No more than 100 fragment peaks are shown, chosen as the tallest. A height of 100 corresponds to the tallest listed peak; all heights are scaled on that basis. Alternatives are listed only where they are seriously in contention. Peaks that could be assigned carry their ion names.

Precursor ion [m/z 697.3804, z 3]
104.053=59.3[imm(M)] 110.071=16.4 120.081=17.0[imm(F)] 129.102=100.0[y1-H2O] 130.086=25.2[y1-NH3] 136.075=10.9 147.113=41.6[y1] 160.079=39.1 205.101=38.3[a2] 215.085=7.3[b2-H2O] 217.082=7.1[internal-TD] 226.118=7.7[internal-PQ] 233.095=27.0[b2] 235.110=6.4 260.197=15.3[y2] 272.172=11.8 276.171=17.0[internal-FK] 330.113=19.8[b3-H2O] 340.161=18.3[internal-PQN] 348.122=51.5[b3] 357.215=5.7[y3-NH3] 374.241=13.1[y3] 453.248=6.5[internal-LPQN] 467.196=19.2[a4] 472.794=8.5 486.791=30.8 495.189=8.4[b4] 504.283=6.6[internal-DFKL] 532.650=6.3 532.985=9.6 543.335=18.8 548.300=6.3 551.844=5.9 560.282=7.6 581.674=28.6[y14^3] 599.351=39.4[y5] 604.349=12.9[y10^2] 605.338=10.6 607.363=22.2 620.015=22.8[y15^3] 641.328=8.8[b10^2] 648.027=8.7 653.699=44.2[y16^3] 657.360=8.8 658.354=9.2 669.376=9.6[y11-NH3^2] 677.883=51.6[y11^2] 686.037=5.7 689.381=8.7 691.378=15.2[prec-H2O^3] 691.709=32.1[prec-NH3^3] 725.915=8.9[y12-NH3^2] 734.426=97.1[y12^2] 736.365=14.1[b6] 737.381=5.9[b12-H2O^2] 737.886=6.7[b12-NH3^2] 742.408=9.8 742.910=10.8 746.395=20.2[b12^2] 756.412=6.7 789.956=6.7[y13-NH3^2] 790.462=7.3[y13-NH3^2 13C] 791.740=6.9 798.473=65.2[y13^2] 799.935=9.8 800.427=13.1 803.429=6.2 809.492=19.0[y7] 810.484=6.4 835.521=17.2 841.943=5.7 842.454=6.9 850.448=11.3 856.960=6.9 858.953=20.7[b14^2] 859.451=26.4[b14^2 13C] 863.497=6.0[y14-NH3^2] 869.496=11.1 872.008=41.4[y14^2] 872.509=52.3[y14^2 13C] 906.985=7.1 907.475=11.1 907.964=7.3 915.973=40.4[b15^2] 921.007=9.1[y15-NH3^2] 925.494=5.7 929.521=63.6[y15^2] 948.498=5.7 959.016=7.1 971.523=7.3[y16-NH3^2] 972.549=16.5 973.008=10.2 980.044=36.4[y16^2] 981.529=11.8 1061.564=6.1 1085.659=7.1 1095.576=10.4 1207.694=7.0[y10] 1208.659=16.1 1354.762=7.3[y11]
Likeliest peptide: MTDFKLFQNRPLPQNIK
Estimated confidence: high
Next best: none
Elemental formula: C95H152N26O25S
Calculated mass: 2089.1143 Da
Intensity explained: 73%
Bond coverage: 12 of 16
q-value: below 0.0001
From protein: DUF3472 domain-containing protein (Amuc_1603, B2ULN6)
Position in protein: 261-277

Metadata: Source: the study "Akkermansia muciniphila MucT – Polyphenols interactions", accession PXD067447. The sample analysed here came from Akkermansia muciniphila ATCC BAA-835. Sample details: strain: MucT (ATCC BAA-835); material: cells; medium: basal medium; treatment: vehicle control; time: 21 h. Proteins were proteolysed with trypsin. Precursors were fragmented using HCD; instrument: Orbitrap Exploris 480.